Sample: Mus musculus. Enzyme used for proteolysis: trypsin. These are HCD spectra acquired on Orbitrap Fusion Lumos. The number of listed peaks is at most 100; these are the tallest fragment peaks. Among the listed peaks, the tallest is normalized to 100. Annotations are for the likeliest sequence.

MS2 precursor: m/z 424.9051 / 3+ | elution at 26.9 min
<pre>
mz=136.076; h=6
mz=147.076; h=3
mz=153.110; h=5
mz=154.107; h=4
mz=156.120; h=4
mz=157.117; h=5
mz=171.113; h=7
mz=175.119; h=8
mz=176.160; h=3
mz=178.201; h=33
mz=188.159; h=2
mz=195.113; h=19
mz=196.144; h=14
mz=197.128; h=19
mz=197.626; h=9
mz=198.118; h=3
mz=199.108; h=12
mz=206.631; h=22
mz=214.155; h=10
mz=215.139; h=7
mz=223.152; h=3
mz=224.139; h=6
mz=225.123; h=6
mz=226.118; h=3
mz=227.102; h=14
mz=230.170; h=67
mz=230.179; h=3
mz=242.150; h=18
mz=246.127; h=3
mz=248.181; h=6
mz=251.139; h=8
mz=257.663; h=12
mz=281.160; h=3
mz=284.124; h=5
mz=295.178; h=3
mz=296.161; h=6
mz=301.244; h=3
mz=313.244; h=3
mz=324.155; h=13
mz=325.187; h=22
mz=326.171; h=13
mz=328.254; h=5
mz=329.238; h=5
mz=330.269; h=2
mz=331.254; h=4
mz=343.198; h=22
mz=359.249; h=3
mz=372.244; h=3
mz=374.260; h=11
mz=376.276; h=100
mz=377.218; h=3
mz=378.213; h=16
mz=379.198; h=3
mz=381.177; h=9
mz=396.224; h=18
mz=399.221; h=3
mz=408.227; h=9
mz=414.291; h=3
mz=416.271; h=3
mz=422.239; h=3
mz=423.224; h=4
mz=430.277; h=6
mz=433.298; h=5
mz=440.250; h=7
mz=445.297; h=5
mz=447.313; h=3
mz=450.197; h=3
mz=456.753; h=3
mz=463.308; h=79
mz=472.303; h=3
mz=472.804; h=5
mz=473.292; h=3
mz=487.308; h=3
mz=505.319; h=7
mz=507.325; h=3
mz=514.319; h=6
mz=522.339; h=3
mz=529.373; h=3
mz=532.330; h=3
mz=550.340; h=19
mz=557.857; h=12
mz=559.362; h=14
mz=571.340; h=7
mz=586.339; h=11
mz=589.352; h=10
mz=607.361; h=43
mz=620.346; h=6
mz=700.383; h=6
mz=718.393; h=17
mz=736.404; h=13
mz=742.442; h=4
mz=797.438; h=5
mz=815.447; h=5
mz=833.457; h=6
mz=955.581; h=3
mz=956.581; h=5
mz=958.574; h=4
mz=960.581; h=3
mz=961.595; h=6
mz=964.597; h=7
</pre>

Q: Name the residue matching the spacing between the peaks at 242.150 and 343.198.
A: A difference of 101.048 is observed; it matches threonine (T), residue mass 101.048.

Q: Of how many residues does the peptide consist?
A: Peptide length = 10 residues.

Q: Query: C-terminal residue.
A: K (lysine).

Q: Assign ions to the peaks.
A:
376.28 y1+ +K[TMT6plex]
463.31 y2+ +S
550.34 y3+ +S
607.36 y4+ +G
736.40 y5+ +E
833.46 y6+ +P
242.15 b2+ +QL
343.20 b3+ +T
440.25 b4+ +P
359.25 y1-NH3+
445.30 y2-H2O+
223.15 y2-H2O++
532.33 y3-H2O+
589.35 y4-H2O+
295.18 y4-H2O++
718.39 y5-H2O+
815.45 y6-H2O+
408.23 y6-H2O++
456.75 y7-H2O++
224.14 b2-H2O+
225.12 b2-NH3+
325.19 b3-H2O+
326.17 b3-NH3+
422.24 b4-H2O+
423.22 b4-NH3+
214.16 a2+
171.11 internal TP-CO
195.11 internal PP
197.13 internal LT-H2O
199.11 internal TP
215.14 internal LT
227.10 internal PE
284.12 internal PEG
296.16 internal TPP
324.16 internal PPE
381.18 internal PPEG
230.17 tag ion

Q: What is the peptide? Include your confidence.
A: QLTPPEGSSK[TMT6plex] [near certain]

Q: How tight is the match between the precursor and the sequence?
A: With a calculated m/z of 424.9048, the error comes to +0.8 ppm.

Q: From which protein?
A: Eukaryotic translation initiation factor 3 subunit C (Eif3c, Q8R1B4), residues 520 to 529.